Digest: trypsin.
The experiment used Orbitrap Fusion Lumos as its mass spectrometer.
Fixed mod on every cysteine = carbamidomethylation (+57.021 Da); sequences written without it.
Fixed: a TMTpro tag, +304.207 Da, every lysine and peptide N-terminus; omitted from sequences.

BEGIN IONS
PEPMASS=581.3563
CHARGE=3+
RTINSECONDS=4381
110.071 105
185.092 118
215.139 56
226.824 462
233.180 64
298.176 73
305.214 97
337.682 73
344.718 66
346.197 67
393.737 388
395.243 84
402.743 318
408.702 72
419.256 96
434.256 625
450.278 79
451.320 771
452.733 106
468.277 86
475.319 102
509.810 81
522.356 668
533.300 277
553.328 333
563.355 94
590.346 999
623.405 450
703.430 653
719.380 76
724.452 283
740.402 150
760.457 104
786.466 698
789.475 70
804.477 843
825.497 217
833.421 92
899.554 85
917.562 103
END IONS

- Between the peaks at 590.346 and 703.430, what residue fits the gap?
  For a gap of 113.084, the match is leucine or isoleucine (L/I), with residue mass 113.084.

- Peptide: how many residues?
  Peptide length = 11 residues.

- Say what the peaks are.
  y1	451.32
y2	522.36
y3	623.41
y4	724.45
y5	825.50
b2	475.32
b3	590.35
b4	703.43
b5	804.48
b6	917.56
b5-H2O	786.47
b6-H2O	899.55
int(IT)	215.14
whole tag	305.21

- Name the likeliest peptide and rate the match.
  1. GLDITITTTAK, 0.99

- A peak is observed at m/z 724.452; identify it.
  m/z 724.452 corresponds to y4, i.e. the last 4 residues (TTAK), charge 1+.

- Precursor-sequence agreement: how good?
  The computed m/z is 581.3567; the error is therefore -0.7 ppm.

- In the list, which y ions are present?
  y1, y2, y3, y4 and y5.